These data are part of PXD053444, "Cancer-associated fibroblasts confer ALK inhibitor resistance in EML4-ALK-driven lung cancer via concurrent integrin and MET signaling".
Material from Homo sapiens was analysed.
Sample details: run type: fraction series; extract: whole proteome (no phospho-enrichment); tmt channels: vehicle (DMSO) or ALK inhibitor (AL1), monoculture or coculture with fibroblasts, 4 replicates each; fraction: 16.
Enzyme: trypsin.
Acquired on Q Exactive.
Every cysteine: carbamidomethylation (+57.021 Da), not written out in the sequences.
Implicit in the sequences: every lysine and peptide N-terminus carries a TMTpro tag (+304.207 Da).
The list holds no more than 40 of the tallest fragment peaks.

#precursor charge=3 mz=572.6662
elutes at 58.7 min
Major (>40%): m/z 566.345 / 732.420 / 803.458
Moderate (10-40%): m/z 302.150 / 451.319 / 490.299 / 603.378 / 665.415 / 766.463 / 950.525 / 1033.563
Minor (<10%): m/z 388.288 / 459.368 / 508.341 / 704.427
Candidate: ANLEAFTVDK - firm, 99%
Modifications: only the fixed ones
Monoisotopic mass: 1714.9751 Da
Bonds covered: 7 of 9
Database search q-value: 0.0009
Protein match: Kinesin-1 heavy chain (KIF5B, P33176)
Location: 385-394
Residues whose order the peaks leave open: A1-L3
Assigned peaks: 451.32 y1+ | 566.35 y2+ | 603.38 b3+ | 665.42 y3+ | 704.43 a4+ | 732.42 b4+ | 766.46 y4+ | 803.46 b5+ | 950.53 b6+ | 1033.56 b7-H2O+